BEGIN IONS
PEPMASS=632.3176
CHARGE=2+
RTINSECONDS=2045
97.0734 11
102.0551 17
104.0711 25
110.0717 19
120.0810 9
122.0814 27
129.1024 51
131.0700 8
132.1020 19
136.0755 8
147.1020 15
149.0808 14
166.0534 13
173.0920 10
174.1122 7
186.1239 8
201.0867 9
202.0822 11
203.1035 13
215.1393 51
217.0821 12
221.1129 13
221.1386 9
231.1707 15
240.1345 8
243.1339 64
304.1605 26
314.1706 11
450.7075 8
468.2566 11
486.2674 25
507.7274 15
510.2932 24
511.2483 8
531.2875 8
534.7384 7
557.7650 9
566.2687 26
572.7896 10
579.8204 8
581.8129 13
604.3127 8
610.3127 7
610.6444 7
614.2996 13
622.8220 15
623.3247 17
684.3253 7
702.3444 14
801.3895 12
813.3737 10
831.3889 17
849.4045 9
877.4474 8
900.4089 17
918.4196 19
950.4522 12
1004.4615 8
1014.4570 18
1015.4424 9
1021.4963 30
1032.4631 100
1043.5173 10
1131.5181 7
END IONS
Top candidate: LEATSEHFKTT (confidence 95%); or LEATSEFHKTT (confidence 5%)
The order of two neighbouring residues is in doubt.
Chemical formula: C55H86N14O20 | Precursor mass error: +5.0 ppm | Cleavages seen: 5 of 10 | Residues the ladder does not order: L1-E2, S5-K9
Peak identities (top candidate): 102.06 = y1-H2O, 110.07 = imm H, 120.08 = imm F, 203.10 = y2-H2O, 215.14 = a2, 221.11 = y2, 243.13 = b2, 314.17 = b3, 511.25 = y9 2+, 572.79 = b10 2+, 831.39 = y7-H2O, 849.40 = y7, 950.45 = y8, 1004.46 = y9-NH3, 1021.50 = y9, 1043.52 = b9

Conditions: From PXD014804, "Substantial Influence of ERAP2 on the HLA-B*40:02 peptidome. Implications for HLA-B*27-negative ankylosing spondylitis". The biological material was derived from Homo sapiens. The sample: strain: HMy2.C1R transfected with HLA-B*40:02; material: B lymphoblastoid cells; extract: HLA class I-bound peptides (W6/32 immunoaffinity, acid elution). The spectra come from peptides that were not subjected to protease digestion. The instrument was Q Exactive, and the fragmentation method was HCD.